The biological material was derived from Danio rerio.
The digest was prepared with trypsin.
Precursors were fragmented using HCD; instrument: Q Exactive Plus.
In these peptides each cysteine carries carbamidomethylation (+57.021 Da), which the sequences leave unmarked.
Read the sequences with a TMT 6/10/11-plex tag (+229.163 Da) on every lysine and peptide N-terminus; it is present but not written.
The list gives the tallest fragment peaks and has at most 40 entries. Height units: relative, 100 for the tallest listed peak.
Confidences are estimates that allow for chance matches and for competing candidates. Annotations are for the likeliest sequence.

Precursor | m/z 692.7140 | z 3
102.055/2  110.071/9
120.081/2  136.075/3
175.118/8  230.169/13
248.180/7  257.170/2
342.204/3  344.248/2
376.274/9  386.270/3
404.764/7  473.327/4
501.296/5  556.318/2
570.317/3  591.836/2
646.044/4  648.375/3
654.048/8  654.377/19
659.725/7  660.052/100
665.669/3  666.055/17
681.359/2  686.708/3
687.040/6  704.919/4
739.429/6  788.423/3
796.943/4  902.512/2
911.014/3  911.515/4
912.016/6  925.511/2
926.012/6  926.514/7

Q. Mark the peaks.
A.
* 102.055 = immonium E
* 136.075 = immonium Y
* 175.118 = y1
* 230.169 = cleaved tag
* 342.204 = b4-H3PO4 2+
* 386.270 = b1
* 404.764 = y4 2+
* 501.296 = b2
* 556.318 = y7 2+
* 570.317 = b3-H3PO4
* 591.836 = y8 2+
* 648.375 = y9 2+
* 660.052 = parent-H3PO4 3+
* 686.708 = parent-H2O 3+
* 687.040 = parent-NH3 3+
* 704.919 = y10 2+
* 739.429 = y11-H3PO4 2+
* 788.423 = y11 2+
* 796.943 = y12-H3PO4 2+
* 902.512 = b12-H3PO4 2+

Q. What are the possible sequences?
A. RDS[+79.9663]LLASSELYKR (prob. 0.99)

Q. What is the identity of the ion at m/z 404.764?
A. m/z 404.764 is assigned as y4 2+, that is, the last 4 residues (LYKR), charge 2+.